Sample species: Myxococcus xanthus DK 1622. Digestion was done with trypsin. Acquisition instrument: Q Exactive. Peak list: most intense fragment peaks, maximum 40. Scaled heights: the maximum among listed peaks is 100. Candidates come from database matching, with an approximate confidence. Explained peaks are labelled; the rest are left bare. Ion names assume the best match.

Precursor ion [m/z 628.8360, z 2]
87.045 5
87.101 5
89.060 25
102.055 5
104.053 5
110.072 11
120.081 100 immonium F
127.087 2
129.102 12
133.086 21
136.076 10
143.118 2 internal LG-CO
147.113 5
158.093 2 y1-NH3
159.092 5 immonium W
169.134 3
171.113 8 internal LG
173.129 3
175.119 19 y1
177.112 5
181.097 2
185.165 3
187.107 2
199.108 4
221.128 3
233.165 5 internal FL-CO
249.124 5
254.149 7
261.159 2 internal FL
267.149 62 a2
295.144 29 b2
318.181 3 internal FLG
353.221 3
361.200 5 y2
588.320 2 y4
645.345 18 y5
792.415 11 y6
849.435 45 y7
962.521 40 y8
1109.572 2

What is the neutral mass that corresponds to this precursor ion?
1255.657 Da, calculated as (m/z − 1.00728) × 2.

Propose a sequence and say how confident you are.
- FFLGFGQVWR (prob. 0.90)

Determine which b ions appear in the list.
b2.

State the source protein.
Peptidase, M13 (Neprilysin) family (MXAN_3440, Q1D6T6), residues 649 to 658.

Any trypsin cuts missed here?
No missed cleavages.